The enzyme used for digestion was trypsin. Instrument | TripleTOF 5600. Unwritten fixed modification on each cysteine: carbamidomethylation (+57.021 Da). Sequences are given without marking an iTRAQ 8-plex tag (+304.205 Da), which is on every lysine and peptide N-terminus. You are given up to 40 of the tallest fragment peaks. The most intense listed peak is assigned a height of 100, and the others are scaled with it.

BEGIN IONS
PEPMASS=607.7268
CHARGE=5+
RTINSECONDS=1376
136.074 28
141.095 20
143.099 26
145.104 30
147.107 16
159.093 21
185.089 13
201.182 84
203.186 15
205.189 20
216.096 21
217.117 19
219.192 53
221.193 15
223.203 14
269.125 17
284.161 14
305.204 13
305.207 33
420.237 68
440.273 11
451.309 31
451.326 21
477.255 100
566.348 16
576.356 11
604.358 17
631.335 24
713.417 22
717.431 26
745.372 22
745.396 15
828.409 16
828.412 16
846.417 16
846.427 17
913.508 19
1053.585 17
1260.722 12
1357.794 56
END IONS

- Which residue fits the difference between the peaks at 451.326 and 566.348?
  That is a gap of 115.022, so it matches aspartate (D) (residue mass 115.027).

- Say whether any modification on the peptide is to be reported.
  Yes, it bears deamidation on N1.

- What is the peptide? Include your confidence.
  1. N[Deamidated]GPGNTLTNLDSSTPDKFDK, probability 0.99

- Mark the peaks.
  269.13 [internal PGN], 420.24 [b1], 451.33 [y1], 477.26 [b2], 566.35 [y2], 631.34 [b4], 713.42 [y3], 745.37 [b5], 828.41 [b6-H2O], 846.43 [b6], 1260.72 [y5], 1357.79 [y6]

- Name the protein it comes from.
  Peroxidase (Ahy_A04g020871, A0A445DIR8), residues 245 to 264.

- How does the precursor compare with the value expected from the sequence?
  The m/z calculates to 607.7277, so the error is -1.5 ppm.

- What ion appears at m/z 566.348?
  Peak at m/z 566.348, assigned y2: the last 2 residues (DK), charge 1+.